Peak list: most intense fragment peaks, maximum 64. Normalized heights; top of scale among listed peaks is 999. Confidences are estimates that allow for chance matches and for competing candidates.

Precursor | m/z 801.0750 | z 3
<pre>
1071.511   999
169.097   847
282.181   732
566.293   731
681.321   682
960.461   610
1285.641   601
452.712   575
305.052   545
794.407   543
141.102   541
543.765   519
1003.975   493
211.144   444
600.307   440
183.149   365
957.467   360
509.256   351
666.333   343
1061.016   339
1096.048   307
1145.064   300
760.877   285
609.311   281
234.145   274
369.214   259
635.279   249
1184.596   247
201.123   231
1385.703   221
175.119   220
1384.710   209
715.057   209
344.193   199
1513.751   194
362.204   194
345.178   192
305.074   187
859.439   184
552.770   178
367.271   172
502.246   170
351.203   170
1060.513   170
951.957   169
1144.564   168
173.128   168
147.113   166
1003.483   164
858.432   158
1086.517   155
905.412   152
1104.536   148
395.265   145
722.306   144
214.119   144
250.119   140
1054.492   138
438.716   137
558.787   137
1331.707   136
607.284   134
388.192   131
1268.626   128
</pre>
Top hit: IPALSPGDHEVTINYLN[Deamidated]GFQSK - high, 99%
Chemical formula: C108H165N27O35; Precursor mass error: +2.9 ppm; Matched intensity: 70%; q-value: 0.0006; Protein: Leukemia inhibitory factor receptor (Lifr, P42703); Position in protein: 98-119; Order taken from the database: P6-H9, G18-F19
Assignments:
y9	1071.511
int. PA	169.097
b3	282.181
y5	566.293
y6	681.321
y17++	960.461
y11	1285.641
y7	794.407
int. PA-CO	141.102
y18++	1003.975
b2	211.144
b12-H2O++	600.307
a2	183.149
y8	957.467
b10++	509.256
y19++ isotope	1061.016
y21++ isotope	1145.064
b12++	609.311
y2	234.145
int. PALS	369.214
int. PGDHEV	635.279
y10	1184.596
int. LS	201.123
y12 isotope	1385.703
y12	1384.710
y3-H2O	344.193
y13	1513.751
y3	362.204
y3-NH3	345.178
a4	367.271
y19++	1060.513
y21++	1144.564
int. LS-CO	173.128
y1	147.113
b4	395.265
y9-NH3	1054.492
b11++	558.787
y11-NH3	1268.626

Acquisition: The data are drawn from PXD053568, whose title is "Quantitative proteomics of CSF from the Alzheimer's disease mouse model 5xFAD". The biological source of the sample is Mus musculus. Experimental condition: material: cerebrospinal fluid. The proteins had been digested by trypsin. Spectra were acquired by HCD fragmentation; the instrument was Q Exactive HF.